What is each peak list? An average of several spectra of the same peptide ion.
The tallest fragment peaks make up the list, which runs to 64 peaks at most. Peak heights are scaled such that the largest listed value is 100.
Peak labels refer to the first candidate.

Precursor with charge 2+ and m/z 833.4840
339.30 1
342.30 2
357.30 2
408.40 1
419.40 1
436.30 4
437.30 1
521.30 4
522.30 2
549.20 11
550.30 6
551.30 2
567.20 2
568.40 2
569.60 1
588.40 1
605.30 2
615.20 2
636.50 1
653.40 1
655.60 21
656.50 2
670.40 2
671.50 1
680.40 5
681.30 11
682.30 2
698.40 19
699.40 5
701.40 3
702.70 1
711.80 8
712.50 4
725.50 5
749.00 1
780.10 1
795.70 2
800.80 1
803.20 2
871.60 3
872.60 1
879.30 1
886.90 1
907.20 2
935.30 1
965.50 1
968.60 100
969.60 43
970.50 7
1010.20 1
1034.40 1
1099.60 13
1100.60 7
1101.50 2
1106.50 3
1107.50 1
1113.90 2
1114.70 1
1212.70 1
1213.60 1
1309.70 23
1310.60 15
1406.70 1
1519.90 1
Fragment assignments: 701.40 -> y6; 871.60 -> y8; 968.60 -> y9; 1099.60 -> y10; 1309.70 -> y12; 655.60 -> y12++; 711.80 -> y13++; 698.40 -> b6; 965.50 -> b9; 1406.70 -> b13; 549.20 -> b5-H2O; 680.40 -> b6-H2O; 681.30 -> b6-NH3; 670.40 -> a6; 682.30 -> b6-NH3 M+1; 699.40 -> b6 M+1; 872.60 -> y8 M+1; 969.60 -> y9 M+1; 1100.60 -> y10 M+1; 1310.60 -> y12 M+1
Possible identities:
- ENLPLMPGLTQLVLK: confident
Modified residues: none | Molecular formula: C76H132N18O21S | Calculated mass: 1664.9535 Da | Backbone bonds with an ion: 7 of 14 | Protein: Phosphoserine phosphatase (serB, P0AGB0) | Protein positions: 178-192 | Taxon: Escherichia coli

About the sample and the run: The sample was sourced from Escherichia coli. Fragmentation by CID. Fragment masses are of low resolution, good to about 0.5 m/z.